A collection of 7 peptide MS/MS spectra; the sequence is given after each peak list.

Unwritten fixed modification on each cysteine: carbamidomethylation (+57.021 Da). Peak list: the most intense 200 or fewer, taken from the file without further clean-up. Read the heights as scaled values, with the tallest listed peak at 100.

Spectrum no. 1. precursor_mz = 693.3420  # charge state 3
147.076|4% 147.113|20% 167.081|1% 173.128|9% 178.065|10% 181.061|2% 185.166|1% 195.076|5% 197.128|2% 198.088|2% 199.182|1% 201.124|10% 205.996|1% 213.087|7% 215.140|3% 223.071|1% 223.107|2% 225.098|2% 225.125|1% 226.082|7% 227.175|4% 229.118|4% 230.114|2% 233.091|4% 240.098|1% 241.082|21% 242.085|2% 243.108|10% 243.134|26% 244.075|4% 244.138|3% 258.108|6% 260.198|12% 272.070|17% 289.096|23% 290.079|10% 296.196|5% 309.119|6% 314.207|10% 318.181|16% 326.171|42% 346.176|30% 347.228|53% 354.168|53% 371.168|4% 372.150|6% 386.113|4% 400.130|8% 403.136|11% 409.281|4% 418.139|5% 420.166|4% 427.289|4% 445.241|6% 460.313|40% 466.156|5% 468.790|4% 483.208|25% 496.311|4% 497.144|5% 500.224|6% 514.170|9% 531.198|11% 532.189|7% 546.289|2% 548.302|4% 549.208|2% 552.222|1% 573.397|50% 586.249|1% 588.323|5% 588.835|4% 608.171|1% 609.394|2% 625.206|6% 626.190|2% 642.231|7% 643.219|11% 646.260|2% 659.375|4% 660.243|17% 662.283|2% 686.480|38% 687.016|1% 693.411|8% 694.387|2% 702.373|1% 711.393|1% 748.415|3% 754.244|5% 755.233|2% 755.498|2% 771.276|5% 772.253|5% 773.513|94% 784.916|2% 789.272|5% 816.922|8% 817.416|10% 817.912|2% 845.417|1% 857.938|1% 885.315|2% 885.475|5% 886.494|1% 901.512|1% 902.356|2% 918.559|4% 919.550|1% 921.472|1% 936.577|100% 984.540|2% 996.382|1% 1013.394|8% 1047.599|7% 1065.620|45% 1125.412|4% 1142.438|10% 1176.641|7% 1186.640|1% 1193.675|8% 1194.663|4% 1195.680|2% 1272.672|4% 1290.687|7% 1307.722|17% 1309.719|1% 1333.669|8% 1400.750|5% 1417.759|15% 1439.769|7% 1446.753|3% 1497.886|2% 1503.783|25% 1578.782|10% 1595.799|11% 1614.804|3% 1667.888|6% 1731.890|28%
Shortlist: {"(pyro)-QEIECQNQEYSLLLSIK": "99%"}
Modifications: cyclisation to pyroglutamate on the N-terminus
Bond coverage: 14 of 16
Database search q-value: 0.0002
Protein's organism: Homo sapiens
Observed mass: 2077.004 Da
Annotation:
- 147.113: y1
- 173.128: int(SL-CO)
- 199.182: int(LL-CO)
- 201.124: int(SL)
- 213.087: a2
- 215.140: int(EI-CO)
- 223.071: b2-H2O
- 225.125: int(EI-H2O)
- 227.175: int(LL)
- 230.114: int(QE-CO)
- 240.098: int(QE-H2O)
- 241.082: b2
- 242.085: b2 iso1
- 243.108: int(QN)
- 243.134: int(EI)
- 244.138: int(EI) iso1
- 258.108: int(QE)
- 260.198: y2
- 272.070: int(EC-H2O)
- 289.096: int(CQ)
- 290.079: int(EC)
- 296.196: int(SLL-H2O)
- 314.207: int(SLL)
- 326.171: a3
- 347.228: y3
- 354.168: b3
- 371.168: int(QNQ)
- 372.150: int(NQE)
- 400.130: int(ECQ-H2O)
- 403.136: int(CQN)
- 418.139: int(ECQ)
- 427.289: int(SLLL)
- 460.313: y4
- 468.790: y8^2
- 483.208: b4
- 531.198: int(CQNQ)
- 573.397: y5
- 588.835: y10-NH3^2
- 686.480: y6
- 755.498: y7-H2O
- 773.513: y7
- 918.559: y8-H2O
- 919.550: y8-NH3
- 936.577: y8
- 996.382: b8-NH3
- 1013.394: b8
- 1047.599: y9-H2O
- 1065.620: y9
- 1125.412: b9-NH3
- 1142.438: b9
- 1176.641: y10-NH3
- 1193.675: y10
- 1290.687: y11-NH3
- 1307.722: y11
- 1417.759: y12-H2O
- 1578.782: y13-NH3
- 1595.799: y13

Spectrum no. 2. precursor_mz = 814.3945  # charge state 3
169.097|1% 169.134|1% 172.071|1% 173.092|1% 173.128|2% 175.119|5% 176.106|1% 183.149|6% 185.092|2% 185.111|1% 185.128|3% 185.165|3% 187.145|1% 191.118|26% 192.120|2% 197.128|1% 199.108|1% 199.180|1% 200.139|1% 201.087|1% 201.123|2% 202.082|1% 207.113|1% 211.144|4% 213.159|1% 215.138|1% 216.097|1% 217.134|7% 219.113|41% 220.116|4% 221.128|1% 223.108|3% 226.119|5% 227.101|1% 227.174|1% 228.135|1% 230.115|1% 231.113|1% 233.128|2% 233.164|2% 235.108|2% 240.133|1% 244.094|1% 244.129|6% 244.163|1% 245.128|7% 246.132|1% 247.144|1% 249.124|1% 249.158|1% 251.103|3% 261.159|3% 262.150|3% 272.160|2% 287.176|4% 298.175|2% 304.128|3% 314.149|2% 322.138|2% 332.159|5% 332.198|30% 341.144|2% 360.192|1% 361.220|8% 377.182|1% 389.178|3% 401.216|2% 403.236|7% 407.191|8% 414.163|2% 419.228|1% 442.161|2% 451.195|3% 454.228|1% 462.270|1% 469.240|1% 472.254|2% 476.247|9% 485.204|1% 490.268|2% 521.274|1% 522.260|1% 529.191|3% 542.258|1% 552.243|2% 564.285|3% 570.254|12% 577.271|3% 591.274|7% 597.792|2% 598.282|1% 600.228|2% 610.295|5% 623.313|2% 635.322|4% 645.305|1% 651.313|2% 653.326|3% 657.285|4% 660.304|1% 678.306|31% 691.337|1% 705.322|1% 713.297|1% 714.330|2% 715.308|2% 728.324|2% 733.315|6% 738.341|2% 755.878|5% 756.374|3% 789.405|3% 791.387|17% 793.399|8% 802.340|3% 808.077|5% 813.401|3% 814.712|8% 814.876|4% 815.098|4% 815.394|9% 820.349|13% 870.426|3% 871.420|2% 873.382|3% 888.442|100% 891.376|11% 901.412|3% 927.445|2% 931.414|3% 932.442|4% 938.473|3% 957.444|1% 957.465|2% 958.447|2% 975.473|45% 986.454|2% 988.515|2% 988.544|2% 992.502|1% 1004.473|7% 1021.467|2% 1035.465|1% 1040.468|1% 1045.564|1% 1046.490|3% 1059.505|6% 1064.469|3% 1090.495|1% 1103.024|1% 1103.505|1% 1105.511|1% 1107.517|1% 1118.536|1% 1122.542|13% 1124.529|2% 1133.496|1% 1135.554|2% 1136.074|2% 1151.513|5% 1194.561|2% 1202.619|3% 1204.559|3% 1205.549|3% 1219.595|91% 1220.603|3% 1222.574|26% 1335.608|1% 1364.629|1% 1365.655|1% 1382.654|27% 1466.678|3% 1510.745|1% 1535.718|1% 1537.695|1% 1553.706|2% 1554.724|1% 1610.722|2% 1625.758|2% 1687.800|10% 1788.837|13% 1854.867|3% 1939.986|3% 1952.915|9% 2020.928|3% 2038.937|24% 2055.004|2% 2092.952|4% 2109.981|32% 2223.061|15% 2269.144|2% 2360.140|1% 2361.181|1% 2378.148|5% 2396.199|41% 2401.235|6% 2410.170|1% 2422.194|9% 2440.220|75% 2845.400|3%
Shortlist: {"AFLASYYDKYPFSPLSDDVSR": "99%"}
Modifications: none
Bond coverage: 19 of 20
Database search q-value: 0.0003
Observed mass: 2440.162 Da
Annotation:
- 173.128: int(LS-CO)
- 175.119: y1
- 183.149: int(PL-CO)
- 185.092: int(SP)
- 185.128: int(LA)
- 191.118: a2
- 192.120: a2 iso1
- 201.123: int(LS)
- 207.113: int(FS-CO)
- 211.144: int(PL)
- 219.113: b2
- 220.116: b2 iso1
- 223.108: int(SY-CO)
- 230.115: y4-NH3^2
- 233.164: int(FL-CO)
- 235.108: int(FS)
- 244.129: int(DK)
- 245.128: y2-NH3
- 246.132: y2-NH3 iso1
- 251.103: int(SY)
- 261.159: int(FL)
- 262.150: y2
- 272.160: int(LAS)
- 298.175: int(SPL)
- 304.128: int(ASY-H2O)
- 314.149: int(PFS-H2O)
- 322.138: int(ASY)
- 332.159: int(PFS)
- 332.198: b3
- 361.220: y3
- 403.236: b4
- 407.191: int(YDK)
- 414.163: int(SYY)
- 419.228: int(FLAS)
- 442.161: int(YYD)
- 462.270: a5
- 472.254: b5-H2O
- 476.247: y4
- 485.204: int(ASYY)
- 490.268: b5
- 529.191: int(SYYD)
- 570.254: int(YYDK)
- 591.274: y5
- 610.295: y11^2
- 635.322: b6-H2O
- 651.313: b11-H2O^2
- 653.326: b6
- 660.304: y6-H2O
- 678.306: y6
- 755.878: y13^2
- 756.374: y13^2 iso1
- 791.387: y7
- 870.426: y8-H2O
- 888.442: y8
- 931.414: b8
- 957.465: y9-H2O
- 958.447: y9-NH3
- 975.473: y9
- 1046.490: y18-H2O^2
- 1059.505: b9
- 1103.024: y19-H2O^2
- 1103.505: y19-NH3^2
- 1105.511: y10-NH3
- 1122.542: y10
- 1204.559: b10-H2O
- 1219.595: y11
- 1220.603: y11 iso1
- 1222.574: b10
- 1364.629: y12-H2O
- 1382.654: y12
- 1466.678: b12
- 1510.745: y13
- 1535.718: b13-H2O
- 1625.758: y14
- 1788.837: y15
- 2020.928: y17-H2O
- 2038.937: y17
- 2092.952: y18-NH3
- 2109.981: y18
- 2223.061: y19

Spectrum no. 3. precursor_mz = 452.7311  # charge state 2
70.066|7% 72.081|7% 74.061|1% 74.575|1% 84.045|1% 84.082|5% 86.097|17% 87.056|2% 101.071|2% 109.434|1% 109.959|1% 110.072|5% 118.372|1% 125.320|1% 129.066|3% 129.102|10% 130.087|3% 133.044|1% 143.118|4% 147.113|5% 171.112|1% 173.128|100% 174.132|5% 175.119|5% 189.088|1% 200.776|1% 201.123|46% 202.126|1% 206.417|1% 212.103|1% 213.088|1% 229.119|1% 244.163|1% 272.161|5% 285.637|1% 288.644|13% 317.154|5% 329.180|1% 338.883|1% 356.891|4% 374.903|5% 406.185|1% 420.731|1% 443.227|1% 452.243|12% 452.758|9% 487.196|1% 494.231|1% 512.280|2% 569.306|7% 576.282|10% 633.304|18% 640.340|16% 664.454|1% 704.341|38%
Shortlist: {"SLAGPNM(ox)AK": "95%"}
Modifications: oxidation on M7
Bond coverage: 4 of 8
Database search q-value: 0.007
Observed mass: 903.448 Da
Annotation:
- 70.066: imm. P
- 84.082: imm. K-NH3
- 86.097: imm. L/I
- 87.056: imm. N
- 101.071: int(AG-CO)
- 129.066: int(AG)
- 129.102: y1-H2O
- 130.087: y1-NH3
- 147.113: y1
- 173.128: a2
- 174.132: a2 iso1
- 201.123: b2
- 202.126: b2 iso1
- 212.103: int(PN)
- 244.163: a3
- 272.161: b3
- 288.644: y5^2
- 317.154: y6^2
- 329.180: b4
- 420.731: p-CH4SO^2
- 512.280: y5-CH4SO
- 569.306: y6-CH4SO
- 576.282: y5
- 633.304: y6
- 640.340: y7-CH4SO
- 704.341: y7

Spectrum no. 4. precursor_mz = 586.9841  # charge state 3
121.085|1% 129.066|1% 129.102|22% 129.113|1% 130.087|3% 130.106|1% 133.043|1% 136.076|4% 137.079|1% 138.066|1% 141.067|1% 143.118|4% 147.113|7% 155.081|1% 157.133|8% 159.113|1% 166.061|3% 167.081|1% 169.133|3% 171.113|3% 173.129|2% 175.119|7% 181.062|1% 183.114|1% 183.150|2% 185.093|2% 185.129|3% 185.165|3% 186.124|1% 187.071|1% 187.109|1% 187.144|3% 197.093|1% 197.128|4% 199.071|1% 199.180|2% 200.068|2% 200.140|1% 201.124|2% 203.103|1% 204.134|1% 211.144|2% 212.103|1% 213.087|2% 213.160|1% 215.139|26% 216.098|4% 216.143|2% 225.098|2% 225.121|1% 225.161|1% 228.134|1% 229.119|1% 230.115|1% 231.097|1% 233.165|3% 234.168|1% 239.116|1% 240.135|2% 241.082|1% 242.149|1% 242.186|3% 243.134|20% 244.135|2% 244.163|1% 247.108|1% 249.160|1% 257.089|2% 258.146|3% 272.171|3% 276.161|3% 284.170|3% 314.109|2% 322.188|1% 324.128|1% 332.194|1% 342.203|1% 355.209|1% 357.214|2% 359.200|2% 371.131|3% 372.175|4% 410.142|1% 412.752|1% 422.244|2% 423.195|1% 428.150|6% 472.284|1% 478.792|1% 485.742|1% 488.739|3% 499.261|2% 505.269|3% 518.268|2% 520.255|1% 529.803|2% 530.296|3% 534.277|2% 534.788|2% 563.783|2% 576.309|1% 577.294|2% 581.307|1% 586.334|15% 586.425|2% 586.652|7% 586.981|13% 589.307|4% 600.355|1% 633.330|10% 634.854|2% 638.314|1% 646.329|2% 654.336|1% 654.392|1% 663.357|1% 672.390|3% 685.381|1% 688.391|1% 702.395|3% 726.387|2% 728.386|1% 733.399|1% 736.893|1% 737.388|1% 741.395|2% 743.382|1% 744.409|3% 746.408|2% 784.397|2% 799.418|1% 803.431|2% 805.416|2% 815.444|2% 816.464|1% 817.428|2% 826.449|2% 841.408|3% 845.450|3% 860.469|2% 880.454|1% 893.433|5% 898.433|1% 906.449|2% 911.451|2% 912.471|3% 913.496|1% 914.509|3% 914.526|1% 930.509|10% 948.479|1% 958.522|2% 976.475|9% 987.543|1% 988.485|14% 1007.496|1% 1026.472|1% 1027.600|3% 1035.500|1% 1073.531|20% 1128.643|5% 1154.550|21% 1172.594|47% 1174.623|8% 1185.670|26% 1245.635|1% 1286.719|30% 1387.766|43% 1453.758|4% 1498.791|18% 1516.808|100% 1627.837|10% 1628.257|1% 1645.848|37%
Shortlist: {"LEETTGTALVTSQRPR": "99%"}
Modifications: none
Bond coverage: 12 of 15
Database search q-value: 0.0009
Observed mass: 1757.930 Da
Annotation:
- 129.113: imm. R
- 157.133: int(AL-CO)
- 173.129: int(VT-CO)
- 175.119: y1
- 183.114: int(VT-H2O)
- 185.093: int(TT-H2O)
- 185.129: int(AL)
- 185.165: int(LV-CO)
- 201.124: int(VT)
- 203.103: int(TT)
- 212.103: int(GTA-H2O)
- 213.087: int(ET-H2O)
- 213.160: int(LV)
- 215.139: a2
- 216.098: int(SQ)
- 216.143: a2 iso1
- 225.121: b2-H2O
- 230.115: int(GTA)
- 231.097: int(ET)
- 243.134: b2
- 244.135: b2 iso1
- 272.171: y2
- 322.188: y5^2
- 372.175: b3
- 422.244: y7^2
- 581.307: p-NH3^3
- 586.981: p^3
- 634.854: y12-H2O^2
- 685.381: y13-H2O^2
- 744.409: y6
- 784.397: b15-NH3^2
- 826.449: y7-NH3
- 1027.600: y9
- 1128.643: y10
- 1185.670: y11
- 1286.719: y12
- 1387.766: y13
- 1498.791: y14-H2O
- 1516.808: y14
- 1627.837: y15-H2O
- 1645.848: y15

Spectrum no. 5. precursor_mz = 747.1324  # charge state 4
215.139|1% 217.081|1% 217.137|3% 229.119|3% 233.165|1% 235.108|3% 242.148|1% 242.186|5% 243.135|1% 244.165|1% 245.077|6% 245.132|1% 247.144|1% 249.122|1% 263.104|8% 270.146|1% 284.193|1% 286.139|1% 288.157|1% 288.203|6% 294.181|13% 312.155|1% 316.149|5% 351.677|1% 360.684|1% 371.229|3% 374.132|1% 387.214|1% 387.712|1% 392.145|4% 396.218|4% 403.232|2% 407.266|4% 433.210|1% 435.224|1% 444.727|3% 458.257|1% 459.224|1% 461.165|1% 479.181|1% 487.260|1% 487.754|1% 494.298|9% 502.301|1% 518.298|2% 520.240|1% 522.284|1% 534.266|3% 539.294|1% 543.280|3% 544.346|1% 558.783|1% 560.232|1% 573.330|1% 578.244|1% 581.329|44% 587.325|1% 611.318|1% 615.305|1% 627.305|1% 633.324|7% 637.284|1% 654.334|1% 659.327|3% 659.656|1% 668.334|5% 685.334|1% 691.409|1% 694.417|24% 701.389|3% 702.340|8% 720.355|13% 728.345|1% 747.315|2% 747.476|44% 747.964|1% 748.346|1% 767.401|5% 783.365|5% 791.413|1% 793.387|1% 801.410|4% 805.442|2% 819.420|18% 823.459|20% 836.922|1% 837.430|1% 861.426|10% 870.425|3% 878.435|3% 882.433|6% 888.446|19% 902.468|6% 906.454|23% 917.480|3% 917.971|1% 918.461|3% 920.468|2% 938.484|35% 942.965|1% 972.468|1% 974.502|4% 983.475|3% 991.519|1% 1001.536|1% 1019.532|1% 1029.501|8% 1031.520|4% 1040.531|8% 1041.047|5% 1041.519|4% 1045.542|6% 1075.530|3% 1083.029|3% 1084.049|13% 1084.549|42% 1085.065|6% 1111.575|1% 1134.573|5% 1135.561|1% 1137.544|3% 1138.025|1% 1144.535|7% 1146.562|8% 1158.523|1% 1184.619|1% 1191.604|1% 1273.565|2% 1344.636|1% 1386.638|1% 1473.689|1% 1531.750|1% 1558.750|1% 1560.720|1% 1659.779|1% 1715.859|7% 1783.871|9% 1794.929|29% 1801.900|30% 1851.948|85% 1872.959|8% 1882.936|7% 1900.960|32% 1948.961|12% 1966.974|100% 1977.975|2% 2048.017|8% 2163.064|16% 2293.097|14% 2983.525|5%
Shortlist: {"LKEFDSVSIDGPLRDEVFDEISSLFK": "99%"}
Modifications: none
Bond coverage: 20 of 25
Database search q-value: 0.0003
Observed mass: 2984.500 Da
Annotation:
- 215.139: int(EI-CO)
- 217.081: int(DE-CO)
- 229.119: int(ID)
- 235.108: int(FD-CO)
- 242.186: b2
- 243.135: int(EI)
- 245.077: int(DE)
- 247.144: int(VF)
- 263.104: int(FD)
- 270.146: int(ISS-H2O)
- 286.139: int(IDG)
- 288.157: int(ISS)
- 294.181: y2
- 316.149: int(SID)
- 351.677: b6-H2O^2
- 360.684: b6^2
- 371.229: b3
- 374.132: int(EFD-H2O)
- 392.145: int(EFD)
- 403.232: y7-H2O^2
- 407.266: y3
- 435.224: int(SSLF)
- 444.727: b8-H2O^2
- 479.181: int(EFDS)
- 494.298: y4
- 518.298: b4
- 520.240: int(KEFD)
- 543.280: y9^2
- 558.783: b10-H2O^2
- 581.329: y5
- 611.318: int(PLRDE)
- 633.324: b5
- 694.417: y6
- 702.340: b6-H2O
- 720.355: b6
- 801.410: b7-H2O
- 805.442: y7-H2O
- 819.420: b7
- 823.459: y7
- 836.922: b15^2
- 837.430: b15^2 iso1
- 888.446: b8-H2O
- 906.454: b8
- 917.480: y16-H2O^2
- 920.468: y8-H2O
- 938.484: y8
- 1001.536: b9-H2O
- 1019.532: b9
- 1031.520: y18-H2O^2
- 1040.531: y18^2
- 1075.530: y19-NH3^2
- 1084.049: y19^2
- 1134.573: b10
- 1137.544: b20-H2O^2
- 1146.562: b20^2
- 1184.619: y10
- 1783.871: b16-H2O
- 1794.929: y15
- 1801.900: b16
- 1851.948: y16
- 1872.959: a17
- 1882.936: b17-H2O
- 1900.960: b17
- 1948.961: y17-H2O
- 1966.974: y17
- 2048.017: b18
- 2163.064: b19

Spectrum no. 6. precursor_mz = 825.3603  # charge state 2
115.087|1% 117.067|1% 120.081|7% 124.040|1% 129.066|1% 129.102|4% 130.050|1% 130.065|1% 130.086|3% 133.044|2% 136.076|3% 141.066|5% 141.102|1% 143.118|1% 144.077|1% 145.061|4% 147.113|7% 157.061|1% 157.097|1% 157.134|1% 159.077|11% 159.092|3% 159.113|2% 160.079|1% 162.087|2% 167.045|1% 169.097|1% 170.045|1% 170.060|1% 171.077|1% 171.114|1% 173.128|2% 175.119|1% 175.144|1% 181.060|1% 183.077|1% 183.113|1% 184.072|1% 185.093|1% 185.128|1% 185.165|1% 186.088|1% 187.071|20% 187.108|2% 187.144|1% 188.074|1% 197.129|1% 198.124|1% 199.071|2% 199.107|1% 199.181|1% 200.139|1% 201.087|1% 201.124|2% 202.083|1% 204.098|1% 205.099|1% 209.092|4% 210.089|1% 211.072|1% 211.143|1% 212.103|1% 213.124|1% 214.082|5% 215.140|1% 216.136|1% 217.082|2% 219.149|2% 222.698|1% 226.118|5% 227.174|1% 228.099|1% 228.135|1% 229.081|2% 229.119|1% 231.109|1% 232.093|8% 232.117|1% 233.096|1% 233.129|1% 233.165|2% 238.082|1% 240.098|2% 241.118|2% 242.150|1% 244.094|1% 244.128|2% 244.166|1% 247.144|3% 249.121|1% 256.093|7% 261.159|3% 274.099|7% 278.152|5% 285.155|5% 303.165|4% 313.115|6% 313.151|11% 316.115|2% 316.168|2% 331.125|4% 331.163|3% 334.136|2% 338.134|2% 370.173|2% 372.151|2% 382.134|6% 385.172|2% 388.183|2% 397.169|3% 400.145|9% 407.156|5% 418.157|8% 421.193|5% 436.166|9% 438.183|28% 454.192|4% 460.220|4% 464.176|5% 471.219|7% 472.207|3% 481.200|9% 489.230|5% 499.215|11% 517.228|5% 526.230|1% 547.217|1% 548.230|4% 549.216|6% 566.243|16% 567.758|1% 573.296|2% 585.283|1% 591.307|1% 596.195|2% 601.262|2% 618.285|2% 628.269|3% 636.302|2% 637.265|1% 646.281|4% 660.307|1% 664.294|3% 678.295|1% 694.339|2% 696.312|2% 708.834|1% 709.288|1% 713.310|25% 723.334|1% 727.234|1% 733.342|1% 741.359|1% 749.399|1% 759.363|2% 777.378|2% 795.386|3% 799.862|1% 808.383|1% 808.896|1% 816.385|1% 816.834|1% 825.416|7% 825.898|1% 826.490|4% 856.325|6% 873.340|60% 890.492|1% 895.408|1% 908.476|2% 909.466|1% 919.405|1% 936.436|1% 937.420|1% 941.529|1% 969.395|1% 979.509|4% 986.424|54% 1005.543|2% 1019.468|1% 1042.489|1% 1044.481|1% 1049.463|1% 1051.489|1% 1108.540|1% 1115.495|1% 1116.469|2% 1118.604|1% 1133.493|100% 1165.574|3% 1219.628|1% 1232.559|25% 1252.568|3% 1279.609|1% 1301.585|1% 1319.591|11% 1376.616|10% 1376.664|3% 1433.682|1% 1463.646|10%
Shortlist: {"GESGSVFLCFQCMK": "99%"}
Modifications: only the fixed ones
Bond coverage: 12 of 13
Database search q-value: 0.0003
Observed mass: 1648.706 Da
Annotation:
- 117.067: int(SG-CO)
- 120.081: imm. F
- 129.102: y1-H2O
- 130.086: y1-NH3
- 133.044: imm. C(cam)
- 145.061: int(SG)
- 147.113: y1
- 159.077: a2
- 159.113: int(SV-CO)
- 160.079: a2 iso1
- 169.097: int(SV-H2O)
- 187.071: b2
- 187.108: int(SV)
- 188.074: b2 iso1
- 199.071: int(ES-H2O)
- 214.082: int(SGS-H2O)
- 217.082: int(ES)
- 219.149: int(VF-CO)
- 226.118: int(GSV-H2O)
- 232.093: int(SGS)
- 233.096: int(SGS) iso1
- 233.165: int(FL-CO)
- 244.128: int(GSV)
- 247.144: int(VF)
- 256.093: b3-H2O
- 261.159: int(FL)
- 278.152: y2
- 313.115: b4-H2O
- 331.125: b4
- 331.163: int(SGSV)
- 400.145: b5-H2O
- 418.157: b5
- 421.193: int(FLC)
- 436.166: int(CFQ)
- 438.183: y3
- 489.230: a6
- 499.215: b6-H2O
- 517.228: b6
- 548.230: y4-H2O
- 549.216: y4-NH3
- 566.243: y4
- 596.195: int(CFQC)
- 636.302: a7
- 646.281: b7-H2O
- 664.294: b7
- 713.310: y5
- 759.363: b8-H2O
- 777.378: b8
- 873.340: y6
- 919.405: b9-H2O
- 969.395: y7-NH3
- 986.424: y7
- 1116.469: y8-NH3
- 1133.493: y8
- 1232.559: y9
- 1301.585: y10-H2O
- 1319.591: y10
- 1376.616: y11
- 1463.646: y12

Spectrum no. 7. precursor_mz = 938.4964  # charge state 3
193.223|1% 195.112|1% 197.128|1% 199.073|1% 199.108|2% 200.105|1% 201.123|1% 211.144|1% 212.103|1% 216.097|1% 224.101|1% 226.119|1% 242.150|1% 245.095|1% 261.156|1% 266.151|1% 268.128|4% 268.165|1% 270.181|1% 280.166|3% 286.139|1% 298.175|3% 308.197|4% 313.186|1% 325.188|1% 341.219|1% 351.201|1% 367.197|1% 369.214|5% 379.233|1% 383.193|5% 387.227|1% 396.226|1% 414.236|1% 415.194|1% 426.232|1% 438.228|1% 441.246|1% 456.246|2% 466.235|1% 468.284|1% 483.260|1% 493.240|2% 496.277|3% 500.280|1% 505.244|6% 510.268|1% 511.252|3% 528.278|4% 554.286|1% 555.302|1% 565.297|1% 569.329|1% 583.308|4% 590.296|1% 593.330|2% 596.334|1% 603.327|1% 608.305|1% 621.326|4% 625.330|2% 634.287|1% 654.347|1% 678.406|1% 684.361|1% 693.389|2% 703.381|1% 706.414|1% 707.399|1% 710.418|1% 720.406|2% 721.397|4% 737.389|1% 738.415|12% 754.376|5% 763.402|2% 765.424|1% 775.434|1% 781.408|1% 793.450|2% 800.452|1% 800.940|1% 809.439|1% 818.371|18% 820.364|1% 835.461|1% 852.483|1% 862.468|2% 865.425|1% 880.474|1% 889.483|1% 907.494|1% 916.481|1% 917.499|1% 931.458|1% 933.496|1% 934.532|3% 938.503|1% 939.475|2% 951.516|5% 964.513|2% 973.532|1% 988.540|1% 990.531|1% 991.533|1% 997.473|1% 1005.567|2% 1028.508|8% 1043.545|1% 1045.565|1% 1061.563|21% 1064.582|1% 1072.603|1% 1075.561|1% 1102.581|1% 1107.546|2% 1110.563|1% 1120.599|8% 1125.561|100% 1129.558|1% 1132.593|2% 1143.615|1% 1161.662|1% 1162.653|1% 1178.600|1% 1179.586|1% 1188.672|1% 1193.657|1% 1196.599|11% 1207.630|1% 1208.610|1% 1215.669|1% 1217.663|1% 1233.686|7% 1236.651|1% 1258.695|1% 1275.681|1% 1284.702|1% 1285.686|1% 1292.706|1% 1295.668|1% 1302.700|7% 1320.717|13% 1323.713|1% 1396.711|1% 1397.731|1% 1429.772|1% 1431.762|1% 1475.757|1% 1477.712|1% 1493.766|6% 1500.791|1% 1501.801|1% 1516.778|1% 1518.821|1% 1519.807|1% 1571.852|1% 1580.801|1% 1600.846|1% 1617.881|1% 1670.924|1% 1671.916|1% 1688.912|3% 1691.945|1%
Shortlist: {"IGAATNPIPVADISPTVAPPIPSEPM(ox)NK": "99%"}
Modifications: oxidation on M26
Bond coverage: 22 of 27
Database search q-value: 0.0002
Observed mass: 2812.467 Da
Annotation:
- 195.112: int(PP)
- 197.128: int(PV)
- 199.108: int(PT)
- 200.105: int(GAA)
- 201.123: int(IS)
- 211.144: int(PI)
- 212.103: int(NP)
- 216.097: int(TN)
- 242.150: b3
- 245.095: int(PM(ox))
- 261.156: y2
- 266.151: int(APP)
- 268.165: int(PVA)
- 280.166: int(ISP-H2O)
- 286.139: int(VAD)
- 298.175: int(ISP)
- 308.197: int(PIP)
- 313.186: b4
- 325.188: int(NPI)
- 369.214: int(PTVA)
- 379.233: int(APPI)
- 383.193: int(PVAD)
- 396.226: b5-H2O
- 414.236: b5
- 426.232: int(TNPI)
- 441.246: y4-CH4SO
- 466.235: y8^2
- 496.277: int(PVADI)
- 500.280: a6
- 505.244: y4
- 510.268: b6-H2O
- 511.252: b6-NH3
- 528.278: b6
- 583.308: int(PVADIS)
- 593.330: int(PIPVAD)
- 608.305: b7-NH3
- 621.326: int(PPIPSE)
- 625.330: b7
- 634.287: y5
- 710.418: a8
- 720.406: b8-H2O
- 738.415: b8
- 754.376: y7-CH4SO
- 818.371: y7
- 835.461: b9
- 931.458: y8
- 934.532: b10
- 964.513: y9-CH4SO
- 988.540: b11-NH3
- 1005.567: b11
- 1028.508: y9
- 1061.563: y10-CH4SO
- 1102.581: b12-H2O
- 1107.546: y10-H2O
- 1120.599: b12
- 1125.561: y10
- 1132.593: y11-CH4SO
- 1143.615: y22^2
- 1196.599: y11
- 1215.669: b13-H2O
- 1233.686: b13
- 1295.668: y12
- 1302.700: b14-H2O
- 1320.717: b14
- 1396.711: y13
- 1429.772: y14-CH4SO
- 1475.757: y14-H2O
- 1493.766: y14
- 1518.821: b16
- 1580.801: y15
- 1600.846: b17-NH3
- 1617.881: b17
- 1670.924: b18-H2O
- 1688.912: b18

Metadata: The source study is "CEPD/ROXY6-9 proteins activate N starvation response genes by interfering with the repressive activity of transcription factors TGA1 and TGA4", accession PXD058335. Sampled organism(s): Arabidopsis thaliana. Proteolysis was carried out with trypsin. Data were collected on Q Exactive HF. Charge deconvolution was applied to those fragments whose charge was readable.